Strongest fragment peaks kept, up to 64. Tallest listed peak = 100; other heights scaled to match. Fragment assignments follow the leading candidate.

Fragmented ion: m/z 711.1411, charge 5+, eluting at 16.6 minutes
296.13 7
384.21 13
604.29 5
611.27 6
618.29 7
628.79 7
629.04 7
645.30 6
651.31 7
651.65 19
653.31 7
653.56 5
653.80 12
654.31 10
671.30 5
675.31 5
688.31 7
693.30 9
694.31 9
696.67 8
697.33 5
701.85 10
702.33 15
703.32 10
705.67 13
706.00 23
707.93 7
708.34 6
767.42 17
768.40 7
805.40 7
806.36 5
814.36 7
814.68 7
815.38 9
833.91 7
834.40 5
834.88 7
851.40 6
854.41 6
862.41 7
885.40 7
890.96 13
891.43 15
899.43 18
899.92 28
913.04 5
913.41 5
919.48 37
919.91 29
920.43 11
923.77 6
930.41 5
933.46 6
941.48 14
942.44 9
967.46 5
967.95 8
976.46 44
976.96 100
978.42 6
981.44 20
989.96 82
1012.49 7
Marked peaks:
mz,ion
767.42,y7
384.21,y7(2+)
941.48,y9
1012.49,y10
815.38,b9
618.29,b13(2+)
653.80,b14(2+)
697.33,b15(2+)
913.41,b19(2+)
814.36,b25(3+)
653.31,y6-17
645.30,b14-17(2+)
688.31,b15-18(2+)
Rank 1: KGPASDTASPEGHASDMEGQGHVHGVASSPSHDLAK
Confidence in the match: 60%

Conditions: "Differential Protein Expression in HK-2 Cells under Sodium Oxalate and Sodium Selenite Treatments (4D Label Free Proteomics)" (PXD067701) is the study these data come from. The biological source of the sample is Homo sapiens. The sample: strain: HK-2; material: cells; treatment: sodium oxalate. Peptides were produced with trypsin as the protease. Measured on Q Exactive (HCD).